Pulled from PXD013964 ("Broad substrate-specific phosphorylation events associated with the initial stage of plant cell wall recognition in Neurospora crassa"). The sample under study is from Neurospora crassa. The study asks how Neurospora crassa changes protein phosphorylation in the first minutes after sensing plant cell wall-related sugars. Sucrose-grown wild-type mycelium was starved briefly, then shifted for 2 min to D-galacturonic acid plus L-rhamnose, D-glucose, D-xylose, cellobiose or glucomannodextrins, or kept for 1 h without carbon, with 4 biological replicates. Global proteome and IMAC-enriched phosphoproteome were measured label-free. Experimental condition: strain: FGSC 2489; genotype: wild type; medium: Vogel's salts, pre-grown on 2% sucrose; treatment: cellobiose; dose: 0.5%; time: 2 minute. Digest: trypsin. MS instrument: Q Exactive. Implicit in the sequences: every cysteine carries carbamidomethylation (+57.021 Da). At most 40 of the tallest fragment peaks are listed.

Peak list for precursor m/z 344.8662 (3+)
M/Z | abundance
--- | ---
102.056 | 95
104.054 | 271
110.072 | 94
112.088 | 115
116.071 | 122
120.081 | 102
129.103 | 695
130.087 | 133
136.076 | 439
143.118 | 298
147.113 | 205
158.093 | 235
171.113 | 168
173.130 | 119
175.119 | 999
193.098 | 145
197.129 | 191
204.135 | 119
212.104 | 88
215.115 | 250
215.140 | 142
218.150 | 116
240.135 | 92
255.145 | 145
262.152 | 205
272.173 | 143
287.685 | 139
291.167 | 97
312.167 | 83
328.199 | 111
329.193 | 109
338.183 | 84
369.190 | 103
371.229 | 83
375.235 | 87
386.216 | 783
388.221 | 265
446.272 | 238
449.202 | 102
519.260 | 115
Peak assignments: 175.119: y_1, 272.173: y_2, 329.193: y_3, 386.216: y_4, 371.229: b_3, 158.093: y_1-NH3, 255.145: y_2-NH3, 312.167: y_3-NH3, 369.190: y_4-NH3, 212.104: GGP internal, 102.056: immonium E, 112.088: immonium R-NH3, 136.076: immonium Y
Peptide call: IKEYLGGPR (95%)
Modified residues: none
Chemical formula: C47H77N13O13
Calculated mass: 1031.5764 Da
Precursor error: +0.4 ppm
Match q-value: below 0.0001
From protein: Glutathione S-transferase (NCU04676, Q1K6E9)
Organism: Neurospora crassa
Measured neutral mass: 1031.577 Da